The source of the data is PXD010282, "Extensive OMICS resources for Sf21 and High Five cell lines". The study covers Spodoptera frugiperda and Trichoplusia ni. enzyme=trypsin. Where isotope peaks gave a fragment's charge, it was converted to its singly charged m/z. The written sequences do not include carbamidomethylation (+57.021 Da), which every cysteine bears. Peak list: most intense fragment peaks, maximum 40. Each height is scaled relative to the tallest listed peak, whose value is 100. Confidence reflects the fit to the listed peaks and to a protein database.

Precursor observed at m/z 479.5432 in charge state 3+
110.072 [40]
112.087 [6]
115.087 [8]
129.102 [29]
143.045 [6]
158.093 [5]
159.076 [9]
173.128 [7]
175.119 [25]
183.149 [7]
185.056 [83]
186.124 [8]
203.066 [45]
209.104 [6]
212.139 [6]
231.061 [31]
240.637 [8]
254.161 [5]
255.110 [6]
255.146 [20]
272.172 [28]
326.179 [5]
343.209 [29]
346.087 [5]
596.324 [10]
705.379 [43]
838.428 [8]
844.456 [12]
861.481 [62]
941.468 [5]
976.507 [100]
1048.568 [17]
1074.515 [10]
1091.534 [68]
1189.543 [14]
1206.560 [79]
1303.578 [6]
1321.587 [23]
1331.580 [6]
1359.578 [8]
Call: DDDDDRPQHAPR (99%)
PTMs: none
Precursor error: +0.1 ppm
Cleavages seen: 10 of 11
Identified fragments:
110.072 [40] [Imm-H]
112.087 [6] [Imm-R-NH3]
115.087 [8] [unassigned]
129.102 [29] [unassigned]
143.045 [6] [unassigned]
158.093 [5] [y1-NH3]
159.076 [9] [unassigned]
173.128 [7] [unassigned]
175.119 [25] [y1]
183.149 [7] [unassigned]
185.056 [83] [unassigned]
186.124 [8] [unassigned]
203.066 [45] [a2]
209.104 [6] [internal-HA]
212.139 [6] [unassigned]
231.061 [31] [b2]
240.637 [8] [y4(2+)]
254.161 [5] [y2-H2O]
255.110 [6] [unassigned]
255.146 [20] [y2-NH3]
272.172 [28] [y2]
326.179 [5] [y3-NH3]
343.209 [29] [y3]
346.087 [5] [b3]
596.324 [10] [unassigned]
705.379 [43] [y6]
838.428 [8] [unassigned]
844.456 [12] [y7-NH3]
861.481 [62] [y7]
941.468 [5] [unassigned]
976.507 [100] [y8]
1048.568 [17] [unassigned]
1074.515 [10] [y9-NH3]
1091.534 [68] [y9]
1189.543 [14] [y10-NH3]
1206.560 [79] [y10]
1303.578 [6] [y11-H2O]
1321.587 [23] [y11]
1331.580 [6] [unassigned]
1359.578 [8] [unassigned]